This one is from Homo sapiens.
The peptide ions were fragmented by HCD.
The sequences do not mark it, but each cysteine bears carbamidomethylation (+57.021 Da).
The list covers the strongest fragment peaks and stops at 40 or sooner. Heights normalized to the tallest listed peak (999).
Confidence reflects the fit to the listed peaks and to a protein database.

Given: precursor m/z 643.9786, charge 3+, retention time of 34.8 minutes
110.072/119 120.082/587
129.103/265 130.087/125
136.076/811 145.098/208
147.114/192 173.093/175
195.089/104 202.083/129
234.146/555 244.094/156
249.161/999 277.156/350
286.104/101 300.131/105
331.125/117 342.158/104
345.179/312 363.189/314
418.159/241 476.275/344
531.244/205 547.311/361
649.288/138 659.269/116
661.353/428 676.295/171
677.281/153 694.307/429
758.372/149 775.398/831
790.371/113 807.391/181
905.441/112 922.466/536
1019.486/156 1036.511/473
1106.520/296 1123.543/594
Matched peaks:
147.114	y1
234.146	y2
363.189	y3
476.275	y4
547.311	y5
661.353	y6
775.398	y7
922.466	y8
1036.511	y9
1123.543	y10
277.156	b2
694.307	b6
807.391	b7
129.103	y1-H2O
130.087	y1-NH3
345.179	y3-H2O
173.093	y3-H2O++
758.372	y7-NH3
905.441	y8-NH3
1019.486	y9-NH3
1106.520	y10-NH3
676.295	b6-H2O
677.281	b6-NH3
790.371	b7-NH3
249.161	a2
202.083	int(SN)
244.094	int(EN)
300.131	int(NNA)
331.125	int(SEN)
418.159	int(SSEN)
120.082	immonium F
136.076	immonium Y
Top hit: LYSSENISNFNNALESK - high
Modifications: none
Formula: C83H128N22O31
Calculated mass: 1928.9116 Da
Precursor mass error: +1.2 ppm
Protein match: PDZ and LIM domain protein 1 (PDLIM1, O00151)
Residues: 150-166
Species: Homo sapiens
Neutral mass: 1928.914 Da